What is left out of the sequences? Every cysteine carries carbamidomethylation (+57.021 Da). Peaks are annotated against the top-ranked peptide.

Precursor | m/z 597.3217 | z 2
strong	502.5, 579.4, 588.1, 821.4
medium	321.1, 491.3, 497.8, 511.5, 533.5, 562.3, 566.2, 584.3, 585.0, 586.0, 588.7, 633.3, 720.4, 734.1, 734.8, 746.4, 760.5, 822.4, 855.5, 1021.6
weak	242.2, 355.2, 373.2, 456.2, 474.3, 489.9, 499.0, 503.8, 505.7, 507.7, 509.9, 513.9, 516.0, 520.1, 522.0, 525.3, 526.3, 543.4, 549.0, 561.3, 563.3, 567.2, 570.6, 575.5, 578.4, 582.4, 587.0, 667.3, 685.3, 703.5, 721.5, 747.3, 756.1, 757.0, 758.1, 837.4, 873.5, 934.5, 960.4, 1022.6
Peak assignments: y(3) +SSK at 321.1, y(5) +GL at 491.3, y(6) +A at 562.3, y(7) +A at 633.3, y(8) +S at 720.4, y(9) +T at 821.4, y(10) +I at 934.5, y(11) +S at 1021.6, y(11)++ at 511.5, b(4) at 373.2, b(5) +T at 474.3, b(6) +S at 561.3, b(9) +AAG at 760.5, b(10) +L at 873.5, b(11) +S at 960.4, y(11)-H2O++ at 502.5, b(3)-H2O at 242.2, b(4)-H2O at 355.2, b(5)-H2O at 456.2, b(8)-H2O at 685.3, b(10)-H2O at 855.5, precursor-H2O++ at 588.1, y(6) isotope at 563.3, y(8) isotope at 721.5, y(9) isotope at 822.4, y(11) isotope at 1022.6
Best match: ATSITSAAGLSSK [secure, 99%]
Molecular formula: C49H88N14O20
Calculated monoisotopic mass: 1192.6299 Da
Matched intensity: 52%
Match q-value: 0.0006
Neutral mass: 1192.629 Da
Stretches of unproven order: A1-T2, S12-K13

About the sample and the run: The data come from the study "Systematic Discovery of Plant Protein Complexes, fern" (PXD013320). Derived from Ceratopteris richardii. Recorded for this sample: run type: fraction series; material: frond extract; extract: native extract, size exclusion chromatography. Digestion: trypsin. Instrument: Orbitrap Fusion. The fragment scans are low resolution (about ±0.5 m/z).